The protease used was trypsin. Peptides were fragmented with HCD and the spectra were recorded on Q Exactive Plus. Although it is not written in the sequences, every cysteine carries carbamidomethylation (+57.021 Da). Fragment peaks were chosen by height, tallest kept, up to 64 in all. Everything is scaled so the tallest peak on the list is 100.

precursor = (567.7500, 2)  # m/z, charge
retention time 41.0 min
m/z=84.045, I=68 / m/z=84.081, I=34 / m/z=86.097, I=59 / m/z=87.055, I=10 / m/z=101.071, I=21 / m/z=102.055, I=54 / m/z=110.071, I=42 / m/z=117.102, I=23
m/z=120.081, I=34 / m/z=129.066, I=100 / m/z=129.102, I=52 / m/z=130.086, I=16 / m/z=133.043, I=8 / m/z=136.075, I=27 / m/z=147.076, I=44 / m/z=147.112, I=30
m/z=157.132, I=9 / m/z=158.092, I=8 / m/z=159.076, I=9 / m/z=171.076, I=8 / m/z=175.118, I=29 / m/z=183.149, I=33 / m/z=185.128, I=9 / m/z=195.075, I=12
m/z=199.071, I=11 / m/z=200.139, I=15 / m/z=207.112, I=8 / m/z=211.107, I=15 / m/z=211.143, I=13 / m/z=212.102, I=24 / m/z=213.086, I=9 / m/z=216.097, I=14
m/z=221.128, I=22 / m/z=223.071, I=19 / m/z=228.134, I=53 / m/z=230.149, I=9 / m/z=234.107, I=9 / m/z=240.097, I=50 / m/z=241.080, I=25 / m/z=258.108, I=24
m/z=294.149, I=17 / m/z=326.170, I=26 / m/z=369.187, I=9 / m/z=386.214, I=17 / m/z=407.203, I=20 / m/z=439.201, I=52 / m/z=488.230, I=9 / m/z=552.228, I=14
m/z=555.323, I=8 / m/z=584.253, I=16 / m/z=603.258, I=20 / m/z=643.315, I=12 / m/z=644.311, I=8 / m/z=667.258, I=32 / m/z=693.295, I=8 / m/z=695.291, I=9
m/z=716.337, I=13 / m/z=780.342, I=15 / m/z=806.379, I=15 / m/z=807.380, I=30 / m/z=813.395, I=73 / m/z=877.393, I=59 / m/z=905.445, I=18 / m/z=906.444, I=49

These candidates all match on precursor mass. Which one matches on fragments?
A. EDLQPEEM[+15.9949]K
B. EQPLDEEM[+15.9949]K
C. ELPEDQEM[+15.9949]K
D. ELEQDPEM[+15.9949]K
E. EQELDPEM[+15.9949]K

Answer: B (EQPLDEEM[+15.9949]K). Count of matched b and y ions: 3 for A, 8 for B, 3 for C, 2 for D and 5 for E.

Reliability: fairly confident, 90%
Peak annotations: 84.045 immonium E-H2O; 84.081 immonium K-NH3; 86.097 immonium L/I; 101.071 immonium Q; 102.055 a1; 129.102 y1-H2O; 130.086 y1-NH3; 147.112 y1; 230.149 y2-CH4SO; 240.097 b2-H2O; 241.080 b2-NH3; 258.108 b2; 294.149 y2; 326.170 internal-PLD; 407.203 y7-CH4SO++; 439.201 y7++; 488.230 y4-CH4SO; 552.228 y4; 584.253 internal-PLDEE; 603.258 y5-CH4SO; 667.258 y5; 695.291 b6-NH3; 780.342 y6; 813.395 y7-CH4SO; 877.393 y7